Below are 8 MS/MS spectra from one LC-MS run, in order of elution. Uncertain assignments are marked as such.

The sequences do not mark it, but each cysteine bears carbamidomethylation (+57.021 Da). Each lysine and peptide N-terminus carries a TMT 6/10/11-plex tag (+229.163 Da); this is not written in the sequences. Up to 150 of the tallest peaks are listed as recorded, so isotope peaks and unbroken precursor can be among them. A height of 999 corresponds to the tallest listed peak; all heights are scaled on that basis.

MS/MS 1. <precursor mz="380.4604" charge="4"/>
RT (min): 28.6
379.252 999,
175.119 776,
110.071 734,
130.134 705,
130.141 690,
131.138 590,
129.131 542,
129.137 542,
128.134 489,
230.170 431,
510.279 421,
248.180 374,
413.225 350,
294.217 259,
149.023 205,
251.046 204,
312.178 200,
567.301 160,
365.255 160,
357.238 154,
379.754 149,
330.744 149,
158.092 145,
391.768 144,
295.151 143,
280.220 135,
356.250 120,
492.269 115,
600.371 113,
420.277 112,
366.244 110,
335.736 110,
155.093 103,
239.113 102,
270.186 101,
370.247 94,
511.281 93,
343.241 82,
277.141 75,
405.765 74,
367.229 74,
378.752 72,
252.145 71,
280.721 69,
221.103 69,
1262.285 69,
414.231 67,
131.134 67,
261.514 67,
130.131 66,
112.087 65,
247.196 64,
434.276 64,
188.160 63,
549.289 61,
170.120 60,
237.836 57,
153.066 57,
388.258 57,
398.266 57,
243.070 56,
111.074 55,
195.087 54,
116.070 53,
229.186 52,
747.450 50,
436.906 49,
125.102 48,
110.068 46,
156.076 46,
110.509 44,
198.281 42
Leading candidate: KT[Phospho]SPGPTHR [65%]; else KTS[Phospho]PGPTHR [35%]
The fragments leave the site open.
Assigned peaks for the leading candidate:
  110.071 H immonium
  111.074 H immonium 13C
  112.087 R-NH3 immonium
  128.134 reporter ion
  129.131 reporter ion
  129.137 reporter ion
  130.131 reporter ion
  130.134 reporter ion
  130.141 reporter ion
  131.134 reporter ion
  131.138 reporter ion
  158.092 y1-NH3
  175.119 y1
  221.103 TH-H2O internal
  230.170 whole tag
  239.113 TH internal
  294.217 b1++
  295.151 y2-NH3
  312.178 y2
  335.736 b2-H3PO4++
  413.225 y3
  414.231 y3 13C
  492.269 y4-H2O
  510.279 y4
  511.281 y4 13C
  549.289 y5-H2O
  567.301 y5

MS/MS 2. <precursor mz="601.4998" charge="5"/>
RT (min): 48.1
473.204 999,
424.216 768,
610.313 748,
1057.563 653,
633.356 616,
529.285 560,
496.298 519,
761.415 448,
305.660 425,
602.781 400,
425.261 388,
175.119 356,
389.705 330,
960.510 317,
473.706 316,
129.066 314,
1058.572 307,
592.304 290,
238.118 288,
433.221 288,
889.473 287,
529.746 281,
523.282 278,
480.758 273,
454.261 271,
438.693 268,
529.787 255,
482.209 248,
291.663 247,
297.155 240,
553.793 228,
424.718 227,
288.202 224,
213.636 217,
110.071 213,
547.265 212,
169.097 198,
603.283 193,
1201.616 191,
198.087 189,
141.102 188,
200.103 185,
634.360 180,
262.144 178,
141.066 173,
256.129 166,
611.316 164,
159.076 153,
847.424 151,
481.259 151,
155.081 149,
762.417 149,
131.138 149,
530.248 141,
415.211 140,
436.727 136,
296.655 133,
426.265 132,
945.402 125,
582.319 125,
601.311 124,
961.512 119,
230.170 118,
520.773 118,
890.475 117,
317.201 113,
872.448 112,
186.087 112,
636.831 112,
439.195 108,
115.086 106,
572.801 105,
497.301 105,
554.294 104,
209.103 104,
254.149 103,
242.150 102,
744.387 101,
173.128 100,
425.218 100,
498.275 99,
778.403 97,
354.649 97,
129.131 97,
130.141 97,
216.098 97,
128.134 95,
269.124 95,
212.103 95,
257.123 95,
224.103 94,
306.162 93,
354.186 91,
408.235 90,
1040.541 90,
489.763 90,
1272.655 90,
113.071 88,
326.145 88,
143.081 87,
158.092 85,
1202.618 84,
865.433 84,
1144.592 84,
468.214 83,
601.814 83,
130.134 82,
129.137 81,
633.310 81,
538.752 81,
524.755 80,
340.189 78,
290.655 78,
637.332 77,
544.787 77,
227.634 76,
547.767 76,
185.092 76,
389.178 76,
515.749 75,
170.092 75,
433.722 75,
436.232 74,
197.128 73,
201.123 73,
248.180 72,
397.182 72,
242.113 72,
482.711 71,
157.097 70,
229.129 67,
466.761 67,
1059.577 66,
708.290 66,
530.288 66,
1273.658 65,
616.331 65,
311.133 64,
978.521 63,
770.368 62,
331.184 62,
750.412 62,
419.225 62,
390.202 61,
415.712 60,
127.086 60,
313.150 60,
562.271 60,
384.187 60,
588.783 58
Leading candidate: SHS[Phospho]SPASLQLGTGAGAAGSPAQQHAHLR [85%]; else SHSS[Phospho]PASLQLGTGAGAAGSPAQQHAHLR [10%]
The fragments leave the site open.
Assigned peaks for the leading candidate:
  110.071 H immonium
  115.086 AA-CO internal
  128.134 reporter ion
  129.066 GA internal
  129.131 reporter ion
  129.137 reporter ion
  130.134 reporter ion
  130.141 reporter ion
  131.138 reporter ion
  141.066 AS-H2O internal
  141.102 PA-CO internal
  143.081 AA internal
  157.097 SP-CO internal
  158.092 y1-NH3
  159.076 AS internal
  169.097 PA internal
  173.128 SL-CO internal
  175.119 y1
  185.092 SP internal
  186.087 GAG internal
  198.087 GTG-H2O internal
  200.103 AQ internal
  201.123 SL internal
  209.103 HA internal
  216.098 GTG internal
  224.103 GSP-H2O internal
  227.634 b2++
  229.129 QQ-CO internal
  230.170 whole tag
  238.118 SPA-H2O internal
  242.113 GSP internal
  242.150 LQ internal
  256.129 SPA internal
  257.123 QQ internal
  262.144 b3-H3PO4++
  288.202 y2
  297.155 PAQ internal
  305.660 b4-H3PO4++
  306.162 b4-H3PO4++ 13C
  311.133 b3++
  313.150 AGSP internal
  317.201 b1
  354.186 b5-H3PO4++
  354.649 b4++
  384.187 SPAQ internal
  389.705 b6-H3PO4++
  408.235 y3-NH3
  425.261 y3
  426.265 y3 13C
  433.221 b7-H3PO4++
  433.722 b7-H3PO4++ 13C
  436.727 y7-NH3++
  438.693 b6++
  439.195 b6++ 13C
  454.261 b2
  473.204 b7-H2O++
  473.706 b7-H2O++ 13C
  480.758 y8++
  481.259 y8++ 13C
  482.209 b7++
  482.711 b7++ 13C
  489.763 b8-H3PO4++
  496.298 y4
  497.301 y4 13C
  520.773 y9-NH3++
  523.282 b3-H3PO4
  529.285 y9++
  529.746 b8-H2O++
  529.787 y9++ 13C
  530.248 b8-H2O++ 13C
  530.288 y9++ 13C2
  538.752 b8++
  553.793 b9-H3PO4++
  554.294 b9-H3PO4++ 13C
  562.271 PAQQH internal
  572.801 y10++
  592.304 y11-H2O++
  610.313 b4-H3PO4
  611.316 b4-H3PO4 13C
  616.331 y5-NH3
  633.310 PAQQHA internal
  633.356 y5
  634.360 y5 13C
  636.831 y12++
  637.332 y12++ 13C
  708.290 b4
  744.387 y6-NH3
  761.415 y6
  762.417 y6 13C
  778.403 b6-H3PO4
  865.433 b7-H3PO4
  872.448 y7-NH3
  889.473 y7
  890.475 y7 13C
  945.402 b7-H2O
  960.510 y8
  961.512 y8 13C
  978.521 b8-H3PO4
  1040.541 y9-NH3
  1057.563 y9
  1058.572 y9 13C
  1059.577 y9 13C2
  1144.592 y10
  1201.616 y11
  1202.618 y11 13C
  1272.655 y12
  1273.658 y12 13C

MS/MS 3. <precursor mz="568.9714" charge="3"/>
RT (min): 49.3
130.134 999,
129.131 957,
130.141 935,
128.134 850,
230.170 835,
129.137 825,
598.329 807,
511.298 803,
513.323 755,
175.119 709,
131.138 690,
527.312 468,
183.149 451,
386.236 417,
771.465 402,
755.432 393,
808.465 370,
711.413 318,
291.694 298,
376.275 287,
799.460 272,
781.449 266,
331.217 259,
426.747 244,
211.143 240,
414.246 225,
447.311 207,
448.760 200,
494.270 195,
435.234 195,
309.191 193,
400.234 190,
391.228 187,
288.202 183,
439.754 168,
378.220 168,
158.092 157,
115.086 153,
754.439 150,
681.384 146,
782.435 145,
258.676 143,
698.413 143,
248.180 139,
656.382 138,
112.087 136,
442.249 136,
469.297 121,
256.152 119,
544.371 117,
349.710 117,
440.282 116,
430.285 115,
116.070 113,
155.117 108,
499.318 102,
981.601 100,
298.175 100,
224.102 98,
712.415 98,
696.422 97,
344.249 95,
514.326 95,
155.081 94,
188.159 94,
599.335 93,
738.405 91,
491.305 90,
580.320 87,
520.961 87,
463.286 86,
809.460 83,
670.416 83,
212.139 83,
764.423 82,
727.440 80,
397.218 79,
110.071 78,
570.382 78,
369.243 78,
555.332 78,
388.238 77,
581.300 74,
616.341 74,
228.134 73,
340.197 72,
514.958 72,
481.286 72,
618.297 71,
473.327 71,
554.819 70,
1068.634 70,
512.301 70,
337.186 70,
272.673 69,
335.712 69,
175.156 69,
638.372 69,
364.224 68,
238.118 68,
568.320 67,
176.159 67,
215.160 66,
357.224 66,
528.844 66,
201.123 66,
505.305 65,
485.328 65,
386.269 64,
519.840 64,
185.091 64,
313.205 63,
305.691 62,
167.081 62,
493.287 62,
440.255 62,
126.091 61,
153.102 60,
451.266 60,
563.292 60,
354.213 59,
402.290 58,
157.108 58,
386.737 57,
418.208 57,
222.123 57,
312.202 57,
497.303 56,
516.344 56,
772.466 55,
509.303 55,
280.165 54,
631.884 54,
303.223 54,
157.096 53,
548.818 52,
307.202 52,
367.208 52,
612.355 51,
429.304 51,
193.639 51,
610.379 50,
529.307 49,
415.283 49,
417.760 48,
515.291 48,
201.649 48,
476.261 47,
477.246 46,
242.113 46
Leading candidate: RASPGTPLSPGS[Phospho]LR [99%]
Assigned peaks:
  112.087 R-NH3 immonium
  128.134 reporter ion
  129.131 reporter ion
  129.137 reporter ion
  130.134 reporter ion
  130.141 reporter ion
  131.138 reporter ion
  157.108 y1-H2O
  158.092 y1-NH3
  175.119 y1
  193.639 b1++
  224.102 SPG-H2O internal
  230.170 whole tag
  242.113 SPG internal
  256.152 y5-H3PO4++
  272.673 b3++
  280.165 PLS-H2O internal
  288.202 y2
  298.175 PLS internal
  349.710 b5++
  357.224 y3-H3PO4
  386.269 b1
  391.228 b6-H2O++
  400.234 b6++
  414.246 y4-H3PO4
  439.754 b7-H2O++
  440.255 b7-H2O++ 13C
  440.282 b2-NH3
  448.760 b7++
  505.305 b8++
  511.298 y5-H3PO4
  512.301 y5-H3PO4 13C
  516.344 a3
  527.312 b3-NH3
  548.818 b9++
  563.292 precursor-NH3+++
  598.329 y6-H3PO4
  599.335 y6-H3PO4 13C
  670.416 a5
  681.384 b5-NH3
  698.413 b5
  711.413 y7-H3PO4
  712.415 y7-H3PO4 13C
  771.465 a6
  772.466 a6 13C
  781.449 b6-H2O
  782.435 b6-NH3
  799.460 b6
  808.465 y8-H3PO4

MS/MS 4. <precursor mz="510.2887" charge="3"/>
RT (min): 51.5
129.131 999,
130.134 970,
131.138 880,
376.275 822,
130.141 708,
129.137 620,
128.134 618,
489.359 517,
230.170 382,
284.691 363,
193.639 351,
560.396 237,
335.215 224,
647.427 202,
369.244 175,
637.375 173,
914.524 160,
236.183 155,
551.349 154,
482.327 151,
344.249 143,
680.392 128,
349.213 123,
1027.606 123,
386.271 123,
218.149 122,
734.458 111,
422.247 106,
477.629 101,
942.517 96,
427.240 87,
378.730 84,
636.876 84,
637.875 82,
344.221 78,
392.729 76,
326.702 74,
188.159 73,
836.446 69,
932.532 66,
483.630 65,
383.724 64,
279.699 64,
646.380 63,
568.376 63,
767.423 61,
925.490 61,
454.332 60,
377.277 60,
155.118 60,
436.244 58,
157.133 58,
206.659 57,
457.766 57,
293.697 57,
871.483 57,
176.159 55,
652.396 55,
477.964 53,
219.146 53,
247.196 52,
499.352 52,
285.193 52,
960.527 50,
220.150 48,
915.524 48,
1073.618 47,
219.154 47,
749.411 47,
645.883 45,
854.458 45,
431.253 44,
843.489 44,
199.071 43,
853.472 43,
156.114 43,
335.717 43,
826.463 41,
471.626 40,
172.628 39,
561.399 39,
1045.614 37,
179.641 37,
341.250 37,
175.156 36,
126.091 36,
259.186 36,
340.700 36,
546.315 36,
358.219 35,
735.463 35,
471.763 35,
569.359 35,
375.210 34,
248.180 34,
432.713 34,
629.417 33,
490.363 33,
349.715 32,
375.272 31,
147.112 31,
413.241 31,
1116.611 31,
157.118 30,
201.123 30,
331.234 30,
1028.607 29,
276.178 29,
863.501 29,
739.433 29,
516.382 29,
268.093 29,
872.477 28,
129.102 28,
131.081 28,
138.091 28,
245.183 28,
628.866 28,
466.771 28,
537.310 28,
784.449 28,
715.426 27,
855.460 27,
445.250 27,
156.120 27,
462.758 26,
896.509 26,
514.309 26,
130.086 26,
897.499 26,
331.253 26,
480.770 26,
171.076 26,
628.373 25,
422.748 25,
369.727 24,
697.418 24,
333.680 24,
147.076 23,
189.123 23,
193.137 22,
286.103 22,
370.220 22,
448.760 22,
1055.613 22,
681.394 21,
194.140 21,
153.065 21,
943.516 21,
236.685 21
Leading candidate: RLS[Phospho]ESSALK [95%]
Assigned peaks:
  128.134 reporter ion
  129.131 reporter ion
  129.137 reporter ion
  130.134 reporter ion
  130.141 reporter ion
  131.138 reporter ion
  193.639 b1++
  194.140 b1++ 13C
  230.170 whole tag
  245.183 y2++
  284.691 b3-H3PO4++
  285.193 b3-H3PO4++ 13C
  333.680 b3++
  349.213 b4-H3PO4++
  349.715 b4-H3PO4++ 13C
  376.275 y1
  377.277 y1 13C
  386.271 b1
  392.729 b5-H3PO4++
  432.713 b5-H2O++
  436.244 b6-H3PO4++
  471.763 b7-H3PO4++
  477.629 precursor-H3PO4+++
  477.964 precursor-H3PO4+++ 13C
  482.327 b2-NH3
  489.359 y2
  490.363 y2 13C
  499.352 b2
  560.396 y3
  561.399 y3 13C
  568.376 b3-H3PO4
  629.417 y4-H2O
  647.427 y4
  697.418 b4-H3PO4
  734.458 y5
  735.463 y5 13C
  784.449 b5-H3PO4
  863.501 y6
  871.483 b6-H3PO4
  942.517 b7-H3PO4
  943.516 b7-H3PO4 13C
  1045.614 y8-H3PO4

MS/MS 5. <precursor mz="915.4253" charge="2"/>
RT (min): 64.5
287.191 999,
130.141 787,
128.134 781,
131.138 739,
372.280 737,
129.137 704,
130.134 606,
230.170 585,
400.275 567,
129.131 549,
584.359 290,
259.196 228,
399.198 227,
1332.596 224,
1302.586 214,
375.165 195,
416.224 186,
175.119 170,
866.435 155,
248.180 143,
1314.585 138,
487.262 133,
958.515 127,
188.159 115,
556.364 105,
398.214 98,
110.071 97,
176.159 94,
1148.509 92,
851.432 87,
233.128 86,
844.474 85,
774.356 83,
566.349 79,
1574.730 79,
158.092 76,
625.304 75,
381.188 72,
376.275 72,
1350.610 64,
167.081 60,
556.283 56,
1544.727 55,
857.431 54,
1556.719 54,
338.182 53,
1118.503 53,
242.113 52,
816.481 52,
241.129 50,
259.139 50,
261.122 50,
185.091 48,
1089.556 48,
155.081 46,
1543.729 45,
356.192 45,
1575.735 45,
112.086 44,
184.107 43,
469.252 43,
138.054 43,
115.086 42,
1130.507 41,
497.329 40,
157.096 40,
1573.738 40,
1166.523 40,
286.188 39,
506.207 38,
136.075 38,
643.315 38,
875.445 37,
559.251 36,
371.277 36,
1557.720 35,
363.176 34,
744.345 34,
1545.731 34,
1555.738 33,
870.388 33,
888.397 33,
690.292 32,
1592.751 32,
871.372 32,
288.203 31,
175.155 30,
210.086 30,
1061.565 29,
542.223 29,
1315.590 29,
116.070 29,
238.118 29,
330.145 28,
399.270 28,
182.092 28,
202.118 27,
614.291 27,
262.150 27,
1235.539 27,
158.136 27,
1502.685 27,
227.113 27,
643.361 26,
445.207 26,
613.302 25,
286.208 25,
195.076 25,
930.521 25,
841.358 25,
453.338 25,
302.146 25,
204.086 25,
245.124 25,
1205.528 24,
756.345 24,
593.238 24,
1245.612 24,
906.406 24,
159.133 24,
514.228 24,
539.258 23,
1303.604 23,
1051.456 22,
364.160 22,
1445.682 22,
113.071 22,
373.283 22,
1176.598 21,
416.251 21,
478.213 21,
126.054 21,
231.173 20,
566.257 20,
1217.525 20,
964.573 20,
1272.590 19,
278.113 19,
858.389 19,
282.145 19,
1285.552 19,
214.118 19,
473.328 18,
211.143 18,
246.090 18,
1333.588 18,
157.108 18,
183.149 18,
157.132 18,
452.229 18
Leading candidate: GLPSPYNMSS[Phospho]APGSR [95%]
Assigned peaks:
  112.086 R-NH3 immonium
  128.134 reporter ion
  129.131 reporter ion
  129.137 reporter ion
  130.134 reporter ion
  130.141 reporter ion
  131.138 reporter ion
  136.075 Y immonium
  155.081 PG internal
  157.096 PS-CO internal
  157.108 y1-H2O
  158.092 y1-NH3
  167.081 PS-H2O internal
  175.119 y1
  183.149 LP-CO internal
  185.091 PS internal
  211.143 LP internal
  230.170 whole tag
  231.173 whole tag 13C
  233.128 PY-CO internal
  242.113 PGS internal
  245.124 y2-NH3
  246.090 NM internal
  259.196 a1
  261.122 PY internal
  262.150 y2
  278.113 YN internal
  282.145 PSP internal
  287.191 b1
  302.146 y3-NH3
  372.280 a2
  373.283 a2 13C
  375.165 PYN internal
  398.214 y4-H2O
  399.198 y4-NH3
  400.275 b2
  416.224 y4
  445.207 PSPY internal
  469.252 y5-H2O
  487.262 y5
  497.329 b3
  506.207 PYNM internal
  556.283 y6-H3PO4
  556.364 a4
  559.251 PSPYN internal
  566.349 b4-H2O
  584.359 b4
  593.238 PYNMS internal
  643.315 y7-H3PO4
  690.292 PSPYNM internal
  774.356 y8-H3PO4
  816.481 a6
  844.474 b6
  866.435 precursor-H3PO4++
  888.397 y9-H3PO4
  930.521 a7
  958.515 b7
  1051.456 y10-H3PO4
  1061.565 a8
  1089.556 b8
  1148.509 y11-H3PO4
  1176.598 b9
  1235.539 y12-H3PO4
  1245.612 b10-H3PO4
  1332.596 y13-H3PO4
  1333.588 y13-H3PO4 13C
  1445.682 y14-H3PO4

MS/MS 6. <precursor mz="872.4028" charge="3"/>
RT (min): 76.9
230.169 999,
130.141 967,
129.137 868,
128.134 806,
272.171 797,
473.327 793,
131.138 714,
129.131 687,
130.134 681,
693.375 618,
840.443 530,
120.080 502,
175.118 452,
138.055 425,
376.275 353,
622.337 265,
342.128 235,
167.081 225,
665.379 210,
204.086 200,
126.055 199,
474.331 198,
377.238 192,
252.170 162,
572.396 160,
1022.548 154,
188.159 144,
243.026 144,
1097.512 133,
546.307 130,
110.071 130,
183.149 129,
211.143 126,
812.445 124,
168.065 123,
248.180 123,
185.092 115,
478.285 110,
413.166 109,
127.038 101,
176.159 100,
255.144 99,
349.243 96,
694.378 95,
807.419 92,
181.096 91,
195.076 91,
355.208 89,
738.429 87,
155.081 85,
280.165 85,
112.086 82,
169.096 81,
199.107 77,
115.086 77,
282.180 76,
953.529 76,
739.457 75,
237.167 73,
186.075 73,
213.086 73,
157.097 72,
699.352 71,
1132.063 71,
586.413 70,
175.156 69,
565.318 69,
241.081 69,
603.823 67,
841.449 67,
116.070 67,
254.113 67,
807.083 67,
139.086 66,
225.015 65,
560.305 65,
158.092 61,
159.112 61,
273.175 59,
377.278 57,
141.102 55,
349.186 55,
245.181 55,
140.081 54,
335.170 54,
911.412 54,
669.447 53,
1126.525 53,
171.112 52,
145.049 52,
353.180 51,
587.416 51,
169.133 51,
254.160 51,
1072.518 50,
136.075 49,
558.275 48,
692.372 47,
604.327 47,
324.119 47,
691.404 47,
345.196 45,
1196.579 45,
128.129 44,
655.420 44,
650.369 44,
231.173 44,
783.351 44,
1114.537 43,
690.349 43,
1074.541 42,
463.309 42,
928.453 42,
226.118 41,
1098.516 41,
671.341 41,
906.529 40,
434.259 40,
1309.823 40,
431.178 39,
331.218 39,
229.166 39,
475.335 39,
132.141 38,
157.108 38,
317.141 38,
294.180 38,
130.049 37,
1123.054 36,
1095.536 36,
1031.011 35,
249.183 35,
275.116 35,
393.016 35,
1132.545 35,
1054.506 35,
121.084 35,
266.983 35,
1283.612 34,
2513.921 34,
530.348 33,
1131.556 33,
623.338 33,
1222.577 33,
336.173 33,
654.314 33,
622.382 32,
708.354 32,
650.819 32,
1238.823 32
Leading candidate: FTSGAFLS[Phospho]PSVSVQECRT[Phospho]PR [95%]
Assigned peaks:
  112.086 R-NH3 immonium
  120.080 F immonium
  121.084 F immonium 13C
  128.129 reporter ion
  128.134 reporter ion
  129.131 reporter ion
  129.137 reporter ion
  130.134 reporter ion
  130.141 reporter ion
  131.138 reporter ion
  132.141 reporter ion 13C
  157.108 y1-H2O
  158.092 y1-NH3
  175.118 y1
  230.169 whole tag
  231.173 whole tag 13C
  254.160 y2-H2O
  255.144 y2-NH3
  272.171 y2
  273.175 y2 13C
  349.243 a1
  355.208 y3-H3PO4
  377.238 b1
  478.285 b2
  565.318 b3
  622.337 b4
  623.338 b4 13C
  650.819 y11-H3PO4++
  665.379 a5
  671.341 y5-H3PO4
  693.375 b5
  694.378 b5 13C
  699.352 y12-H3PO4++
  812.445 a6
  840.443 b6
  841.449 b6 13C
  953.529 b7
  1022.548 b8-H3PO4
  1114.537 y9-H3PO4

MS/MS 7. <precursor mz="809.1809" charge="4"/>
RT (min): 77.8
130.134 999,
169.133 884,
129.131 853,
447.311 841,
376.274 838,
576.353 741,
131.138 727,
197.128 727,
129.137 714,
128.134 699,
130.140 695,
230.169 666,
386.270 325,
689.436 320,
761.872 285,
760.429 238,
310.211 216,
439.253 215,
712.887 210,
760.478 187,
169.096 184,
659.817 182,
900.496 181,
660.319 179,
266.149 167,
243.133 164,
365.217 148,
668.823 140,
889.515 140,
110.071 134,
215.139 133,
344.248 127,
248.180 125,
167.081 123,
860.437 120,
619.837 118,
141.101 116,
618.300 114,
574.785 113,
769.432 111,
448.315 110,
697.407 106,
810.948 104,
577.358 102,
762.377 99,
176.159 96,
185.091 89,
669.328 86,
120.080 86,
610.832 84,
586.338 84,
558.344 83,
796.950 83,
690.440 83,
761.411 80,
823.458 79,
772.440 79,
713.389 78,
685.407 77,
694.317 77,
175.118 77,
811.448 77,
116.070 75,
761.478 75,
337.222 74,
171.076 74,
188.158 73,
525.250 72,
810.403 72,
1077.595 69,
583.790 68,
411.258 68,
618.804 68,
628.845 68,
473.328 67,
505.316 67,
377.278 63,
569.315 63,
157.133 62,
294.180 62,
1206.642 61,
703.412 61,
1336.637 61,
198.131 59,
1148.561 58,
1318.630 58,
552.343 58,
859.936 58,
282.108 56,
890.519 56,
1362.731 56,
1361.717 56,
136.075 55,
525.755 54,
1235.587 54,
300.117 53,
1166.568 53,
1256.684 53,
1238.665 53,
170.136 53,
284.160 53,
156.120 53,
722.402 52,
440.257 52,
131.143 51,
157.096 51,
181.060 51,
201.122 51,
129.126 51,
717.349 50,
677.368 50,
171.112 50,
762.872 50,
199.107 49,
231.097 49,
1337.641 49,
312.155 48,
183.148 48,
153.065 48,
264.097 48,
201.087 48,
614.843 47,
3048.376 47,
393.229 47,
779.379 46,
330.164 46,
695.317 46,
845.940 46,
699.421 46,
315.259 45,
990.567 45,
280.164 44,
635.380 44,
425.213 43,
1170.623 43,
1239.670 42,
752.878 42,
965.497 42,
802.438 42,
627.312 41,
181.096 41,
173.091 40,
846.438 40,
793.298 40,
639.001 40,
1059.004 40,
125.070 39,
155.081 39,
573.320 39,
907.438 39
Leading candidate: RPSTS[Phospho]QTVSTPAPVPVIESTEAIEAK [40%]; else RPS[Phospho]TSQTVSTPAPVPVIESTEAIEAK [20%]; else RPSTSQT[Phospho]VSTPAPVPVIESTEAIEAK [20%]; else RPST[Phospho]SQTVSTPAPVPVIESTEAIEAK [15%]
The fragments leave the site open.
Assigned peaks for the leading candidate:
  128.134 reporter ion
  129.126 reporter ion
  129.131 reporter ion
  129.137 reporter ion
  130.134 reporter ion
  130.140 reporter ion
  131.138 reporter ion
  131.143 reporter ion
  230.169 whole tag
  266.149 PAP internal
  280.164 y3-NH3++
  294.180 PVP internal
  310.211 PVI internal
  312.155 IES-H2O internal
  330.164 IES internal
  365.217 PAPV internal
  376.274 y1
  377.278 y1 13C
  386.270 b1
  439.253 PVIE internal
  440.257 PVIE internal 13C
  447.311 y2
  448.315 y2 13C
  525.250 b7-H2O++
  525.755 b7-H2O++ 13C
  552.343 b3-H2O
  558.344 y3-H2O
  574.785 b8-H2O++
  576.353 y3
  577.358 y3 13C
  583.790 b8++
  618.300 b9-H2O++
  618.804 b9-H2O++ 13C
  627.312 b9++
  628.845 b10-H3PO4++
  668.823 b10-H2O++
  669.328 b10-H2O++ 13C
  677.368 b11-H3PO4++
  689.436 y4
  690.440 y4 13C
  712.887 b12-H3PO4++
  713.389 b12-H3PO4++ 13C
  717.349 b11-H2O++
  760.478 y5
  761.411 b13-H3PO4++
  761.478 y5 13C
  761.872 b12++
  762.377 b12++ 13C
  762.872 b12++ 13C2
  810.948 b14-H3PO4++
  811.448 b14-H3PO4++ 13C
  859.936 b14++
  889.515 y6
  890.519 y6 13C
  990.567 y7
  1077.595 y8
  1148.561 b8-H2O
  1166.568 b8
  1206.642 y9
  1235.587 b9-H2O
  1256.684 b10-H3PO4
  1336.637 b10-H2O
  1337.641 b10-H2O 13C

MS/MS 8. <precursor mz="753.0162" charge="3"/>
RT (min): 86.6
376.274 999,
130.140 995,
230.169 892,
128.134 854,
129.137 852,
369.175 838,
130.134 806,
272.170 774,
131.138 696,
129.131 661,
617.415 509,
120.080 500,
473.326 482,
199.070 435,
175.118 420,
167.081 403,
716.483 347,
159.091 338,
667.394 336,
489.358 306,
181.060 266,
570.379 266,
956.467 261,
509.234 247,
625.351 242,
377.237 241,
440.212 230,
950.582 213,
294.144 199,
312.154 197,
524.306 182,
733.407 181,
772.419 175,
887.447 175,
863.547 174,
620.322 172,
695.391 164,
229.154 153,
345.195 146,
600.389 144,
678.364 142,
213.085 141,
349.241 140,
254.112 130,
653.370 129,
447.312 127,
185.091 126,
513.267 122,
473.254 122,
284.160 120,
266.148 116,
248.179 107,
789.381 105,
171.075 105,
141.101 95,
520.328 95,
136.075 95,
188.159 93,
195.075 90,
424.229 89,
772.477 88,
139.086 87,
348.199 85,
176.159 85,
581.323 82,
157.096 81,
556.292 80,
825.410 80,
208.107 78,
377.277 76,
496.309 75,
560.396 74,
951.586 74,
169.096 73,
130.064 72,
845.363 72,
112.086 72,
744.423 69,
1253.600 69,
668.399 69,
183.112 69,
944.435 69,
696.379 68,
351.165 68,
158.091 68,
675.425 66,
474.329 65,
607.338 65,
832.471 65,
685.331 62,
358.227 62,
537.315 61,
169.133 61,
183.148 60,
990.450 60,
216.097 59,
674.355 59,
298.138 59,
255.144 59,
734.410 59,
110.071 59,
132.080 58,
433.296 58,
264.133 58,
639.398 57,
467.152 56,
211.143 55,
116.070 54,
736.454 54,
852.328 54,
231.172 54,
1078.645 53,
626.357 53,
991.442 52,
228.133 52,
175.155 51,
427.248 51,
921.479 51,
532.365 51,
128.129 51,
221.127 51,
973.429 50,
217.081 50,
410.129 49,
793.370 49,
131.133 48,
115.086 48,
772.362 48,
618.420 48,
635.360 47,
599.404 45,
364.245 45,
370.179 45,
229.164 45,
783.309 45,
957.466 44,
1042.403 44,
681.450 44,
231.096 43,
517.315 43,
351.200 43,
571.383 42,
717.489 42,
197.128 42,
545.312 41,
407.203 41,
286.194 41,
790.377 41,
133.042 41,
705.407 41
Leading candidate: FFTFDS[Phospho]PAELPSRT[Phospho]PR [80%]; else FFTFDS[Phospho]PAELPS[Phospho]RTPR [15%]
The fragments leave the site open.
Assigned peaks for the leading candidate:
  112.086 R-NH3 immonium
  120.080 F immonium
  128.129 reporter ion
  128.134 reporter ion
  129.131 reporter ion
  129.137 reporter ion
  130.134 reporter ion
  130.140 reporter ion
  131.133 reporter ion
  131.138 reporter ion
  158.091 y1-NH3
  175.118 y1
  230.169 whole tag
  231.172 whole tag 13C
  255.144 y2-NH3
  272.170 y2
  298.138 PAE internal
  348.199 y6-H3PO4++
  349.241 a1
  377.237 b1
  496.309 a2
  524.306 b2
  607.338 b3-H2O
  625.351 b3
  626.357 b3 13C
  695.391 y6-H3PO4
  744.423 a4
  772.419 b4
  793.370 y6
  887.447 b5
  944.435 b14-H3PO4++
  956.467 b6-H3PO4
  957.466 b6-H3PO4 13C
  1253.600 b9-H3PO4

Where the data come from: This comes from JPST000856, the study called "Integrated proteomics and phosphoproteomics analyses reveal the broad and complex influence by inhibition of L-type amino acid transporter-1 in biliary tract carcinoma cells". In terms of species, the sample is from Homo sapiens. Sample details: strain: KKU-100; material: biliary tract cancer cells; extract: IMAC phosphopeptide enrichment. Digestion protease: trypsin. The mass spectrometer used for acquisition was Q Exactive.